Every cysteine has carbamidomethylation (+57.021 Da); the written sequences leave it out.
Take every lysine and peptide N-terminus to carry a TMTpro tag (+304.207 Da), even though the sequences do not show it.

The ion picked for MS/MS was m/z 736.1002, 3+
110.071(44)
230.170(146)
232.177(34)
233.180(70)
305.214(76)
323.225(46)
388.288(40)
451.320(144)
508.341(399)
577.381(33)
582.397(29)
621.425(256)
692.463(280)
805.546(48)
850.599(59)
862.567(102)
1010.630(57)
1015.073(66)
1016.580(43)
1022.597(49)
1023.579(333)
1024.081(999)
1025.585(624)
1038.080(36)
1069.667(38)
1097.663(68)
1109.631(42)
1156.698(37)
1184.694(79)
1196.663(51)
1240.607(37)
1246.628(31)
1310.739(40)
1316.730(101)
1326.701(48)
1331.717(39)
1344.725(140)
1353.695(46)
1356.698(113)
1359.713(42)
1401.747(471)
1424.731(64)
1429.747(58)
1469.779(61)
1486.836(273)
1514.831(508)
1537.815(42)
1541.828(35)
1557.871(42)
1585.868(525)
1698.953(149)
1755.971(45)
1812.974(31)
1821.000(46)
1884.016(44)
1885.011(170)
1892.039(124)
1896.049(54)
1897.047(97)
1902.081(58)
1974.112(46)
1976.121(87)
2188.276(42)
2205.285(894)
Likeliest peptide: KLCSSCGLALGK 0.99
Monoisotopic mass: 2205.2795 Da
Error: -0.3 ppm
Matched intensity: 47%
Cleavages seen: 11 of 11
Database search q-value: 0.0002
Protein's organism: Rattus norvegicus
Observed mass: 2205.279 Da
Residues the ladder does not order: none
Matched peaks:
| m/z | ion |
|---|---|
| 305.214 | whole tag |
| 451.320 | y1+ |
| 508.341 | y2+ |
| 621.425 | y3+ |
| 692.463 | y4+ |
| 805.546 | y5+ |
| 850.599 | b2+ |
| 862.567 | y6+ |
| 1010.630 | b3+ |
| 1022.597 | y7+ |
| 1069.667 | a4+ |
| 1097.663 | b4+ |
| 1109.631 | y8+ |
| 1156.698 | a5+ |
| 1184.694 | b5+ |
| 1196.663 | y9+ |
| 1316.730 | a6+ |
| 1344.725 | b6+ |
| 1356.698 | y10+ |
| 1401.747 | b7+ |
| 1469.779 | y11+ |
| 1486.836 | a8+ |
| 1514.831 | b8+ |
| 1557.871 | a9+ |
| 1585.868 | b9+ |
| 1698.953 | b10+ |
| 1755.971 | b11+ |

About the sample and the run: Sample: Rattus norvegicus. The proteins had been digested by trypsin. Tandem mass spectra were obtained on Q Exactive HF.